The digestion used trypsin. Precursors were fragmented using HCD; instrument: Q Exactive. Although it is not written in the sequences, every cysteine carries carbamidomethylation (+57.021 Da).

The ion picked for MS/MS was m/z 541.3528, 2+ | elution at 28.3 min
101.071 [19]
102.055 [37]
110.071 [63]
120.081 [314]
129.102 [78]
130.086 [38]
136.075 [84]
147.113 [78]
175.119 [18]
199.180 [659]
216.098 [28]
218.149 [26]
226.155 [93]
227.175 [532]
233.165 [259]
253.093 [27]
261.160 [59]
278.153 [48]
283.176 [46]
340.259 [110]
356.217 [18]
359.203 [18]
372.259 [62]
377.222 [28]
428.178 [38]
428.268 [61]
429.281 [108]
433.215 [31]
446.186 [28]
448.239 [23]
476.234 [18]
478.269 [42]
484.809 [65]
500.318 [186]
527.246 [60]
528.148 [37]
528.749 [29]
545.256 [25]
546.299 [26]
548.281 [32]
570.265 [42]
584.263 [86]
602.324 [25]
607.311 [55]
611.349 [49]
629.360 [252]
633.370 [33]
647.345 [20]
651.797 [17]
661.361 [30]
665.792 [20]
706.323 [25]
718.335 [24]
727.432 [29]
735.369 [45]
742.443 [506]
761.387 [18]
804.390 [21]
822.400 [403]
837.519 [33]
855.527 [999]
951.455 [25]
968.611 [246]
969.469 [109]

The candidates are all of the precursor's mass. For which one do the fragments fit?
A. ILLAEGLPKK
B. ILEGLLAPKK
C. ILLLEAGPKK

Final answer: C, ILLLEAGPKK.

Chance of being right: 99%
Peak assignments: 102.055 is imm. E, 129.102 is y_1-H2O, 130.086 is y_1-NH3, 147.113 is y_1, 199.180 is a_2, 226.155 is PK internal, 227.175 is b_2, 283.176 is GPK internal, 340.259 is b_3, 356.217 is LLE internal, 372.259 is y_3, 428.268 is y_8++, 429.281 is y_4, 484.809 is y_9++, 500.318 is y_5, 611.349 is y_6-H2O, 629.360 is y_6, 742.443 is y_7, 837.519 is y_8-H2O, 855.527 is y_8, 968.611 is y_9